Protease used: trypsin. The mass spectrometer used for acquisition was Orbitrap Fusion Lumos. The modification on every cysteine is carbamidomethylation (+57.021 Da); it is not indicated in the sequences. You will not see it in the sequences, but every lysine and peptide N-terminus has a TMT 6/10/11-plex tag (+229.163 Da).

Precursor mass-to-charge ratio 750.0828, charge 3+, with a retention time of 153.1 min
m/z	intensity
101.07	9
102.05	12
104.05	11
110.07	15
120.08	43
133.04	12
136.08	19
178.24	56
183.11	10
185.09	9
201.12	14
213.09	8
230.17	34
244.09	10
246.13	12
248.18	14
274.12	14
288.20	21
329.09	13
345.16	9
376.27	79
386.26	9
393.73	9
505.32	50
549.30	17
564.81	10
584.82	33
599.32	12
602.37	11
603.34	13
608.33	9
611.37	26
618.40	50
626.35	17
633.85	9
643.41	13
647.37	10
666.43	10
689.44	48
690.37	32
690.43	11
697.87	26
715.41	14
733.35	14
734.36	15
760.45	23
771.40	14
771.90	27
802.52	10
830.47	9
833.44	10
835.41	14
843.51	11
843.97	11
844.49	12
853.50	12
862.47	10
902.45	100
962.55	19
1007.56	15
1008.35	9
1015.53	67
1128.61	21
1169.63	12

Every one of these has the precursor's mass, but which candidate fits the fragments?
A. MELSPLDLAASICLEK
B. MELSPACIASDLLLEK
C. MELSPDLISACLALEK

Candidate C. The b and y ion matches total 7 for A, 5 for B and 11 for C.

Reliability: almost certain, 99%
Annotation:
| m/z | ion |
|---|---|
| 102.05 | imm. E |
| 104.05 | imm. M |
| 133.04 | imm. C(cam) |
| 230.17 | tag ion |
| 345.16 | ACL internal |
| 376.27 | y1 |
| 505.32 | y2 |
| 603.34 | b3 |
| 618.40 | y3 |
| 689.44 | y4 |
| 690.37 | b4 |
| 802.52 | y5 |
| 902.45 | b6 |
| 962.55 | y6 |
| 1015.53 | b7 |
| 1128.61 | b8 |